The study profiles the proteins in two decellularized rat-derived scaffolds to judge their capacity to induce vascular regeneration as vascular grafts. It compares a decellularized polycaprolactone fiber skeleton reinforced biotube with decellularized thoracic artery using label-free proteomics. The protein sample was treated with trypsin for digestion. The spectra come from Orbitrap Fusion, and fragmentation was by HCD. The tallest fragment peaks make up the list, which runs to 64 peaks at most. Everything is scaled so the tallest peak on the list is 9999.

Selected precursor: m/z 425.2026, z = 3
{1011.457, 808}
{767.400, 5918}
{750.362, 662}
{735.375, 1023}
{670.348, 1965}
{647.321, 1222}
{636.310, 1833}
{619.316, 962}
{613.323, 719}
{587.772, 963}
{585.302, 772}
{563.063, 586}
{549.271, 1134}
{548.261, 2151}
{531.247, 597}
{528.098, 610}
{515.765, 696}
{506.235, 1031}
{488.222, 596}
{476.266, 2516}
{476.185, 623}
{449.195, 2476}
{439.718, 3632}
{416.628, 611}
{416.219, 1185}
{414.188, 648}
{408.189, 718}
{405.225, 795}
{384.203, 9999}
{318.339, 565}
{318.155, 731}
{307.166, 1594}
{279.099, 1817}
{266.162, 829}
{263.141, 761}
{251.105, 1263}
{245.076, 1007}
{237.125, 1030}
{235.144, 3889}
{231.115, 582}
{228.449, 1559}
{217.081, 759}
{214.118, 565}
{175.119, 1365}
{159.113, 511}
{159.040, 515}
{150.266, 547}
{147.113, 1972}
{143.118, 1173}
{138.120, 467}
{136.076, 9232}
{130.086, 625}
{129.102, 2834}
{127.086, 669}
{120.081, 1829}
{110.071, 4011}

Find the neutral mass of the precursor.
With 1.00728 as the proton mass, (m/z − 1.00728) × 3 = 1272.586 Da.

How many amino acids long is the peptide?
The peptide has 11 residues.

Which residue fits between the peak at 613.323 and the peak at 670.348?
With a residue mass of 57.021, glycine (G) matches the gap of 57.025.

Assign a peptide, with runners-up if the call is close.
VYDEPGHAVMR
Estimated confidence: 0.99

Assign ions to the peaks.
175.12 is y1 | 405.23 is y3 | 476.27 is y4 | 613.32 is y5 | 307.17 is y5++ | 670.35 is y6 | 767.40 is y7 | 384.20 is y7++ | 1011.46 is y9 | 506.24 is y9++ | 587.77 is y10++ | 263.14 is b2 | 750.36 is y7-NH3 | 439.72 is y8-H2O++ | 235.14 is a2 | 217.08 is int DE-CO | 231.12 is int VM | 245.08 is int DE | 251.11 is int YD-CO | 279.10 is int YD | 110.07 is H immonium | 136.08 is Y immonium

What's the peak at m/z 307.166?
m/z 307.166 is identified as y5++, representing the last 5 residues (HAVMR), charge 2+.

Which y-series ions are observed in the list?
y1, y3, y4, y5, y6, y7, y9 and y10.

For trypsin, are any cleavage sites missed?
No site was missed.

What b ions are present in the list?
b2.